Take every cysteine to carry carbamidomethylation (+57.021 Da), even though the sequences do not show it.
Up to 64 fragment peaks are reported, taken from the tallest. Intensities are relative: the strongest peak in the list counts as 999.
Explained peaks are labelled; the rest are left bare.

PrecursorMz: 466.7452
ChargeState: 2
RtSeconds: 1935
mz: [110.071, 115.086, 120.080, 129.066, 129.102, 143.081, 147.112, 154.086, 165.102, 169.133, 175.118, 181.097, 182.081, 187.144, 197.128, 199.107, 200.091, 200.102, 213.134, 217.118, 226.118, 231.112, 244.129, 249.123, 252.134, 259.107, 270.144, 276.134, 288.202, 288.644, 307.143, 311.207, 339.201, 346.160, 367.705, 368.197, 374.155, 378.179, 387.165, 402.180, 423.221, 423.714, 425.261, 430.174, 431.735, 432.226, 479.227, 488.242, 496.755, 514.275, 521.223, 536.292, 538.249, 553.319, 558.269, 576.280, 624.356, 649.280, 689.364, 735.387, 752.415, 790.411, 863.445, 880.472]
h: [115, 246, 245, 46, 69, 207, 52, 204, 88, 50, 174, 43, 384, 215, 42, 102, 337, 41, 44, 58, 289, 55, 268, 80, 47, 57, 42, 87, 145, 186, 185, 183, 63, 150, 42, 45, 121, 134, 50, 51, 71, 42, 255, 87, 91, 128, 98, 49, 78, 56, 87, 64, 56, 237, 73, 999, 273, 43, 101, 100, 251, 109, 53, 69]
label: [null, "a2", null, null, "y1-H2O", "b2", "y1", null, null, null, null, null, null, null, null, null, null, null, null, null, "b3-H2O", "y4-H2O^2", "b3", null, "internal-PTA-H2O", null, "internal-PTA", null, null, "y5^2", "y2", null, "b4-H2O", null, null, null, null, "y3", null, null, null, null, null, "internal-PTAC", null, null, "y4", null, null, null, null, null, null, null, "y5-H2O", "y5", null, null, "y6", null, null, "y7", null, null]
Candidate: AATLPTACK (high)
Mods: only the fixed ones | Calculated mass: 931.4797 Da | Precursor mass error: -4.1 ppm | Explained intensity: 39% | Order not shown by the fragments: none

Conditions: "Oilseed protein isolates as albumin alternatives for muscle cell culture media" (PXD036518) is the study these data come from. Alkaline extraction (pH 12.5), acid precipitation (pH 4.5), resolubilization at pH 7.2, 3 kDa ultrafiltration; DTT/IAA, S-trap trypsin digestion; nanoLC C18 100-min gradient, Orbitrap Exploris 480 DDA. Sample conditions: organism: Brassica napus; material: rapeseed protein isolate; extract: alkaline extraction, acid precipitation, soluble at pH 7.2, ultrafiltration 3 kDa. The digest was prepared with trypsin. MS instrument: Orbitrap Exploris 480 | fragmentation: HCD.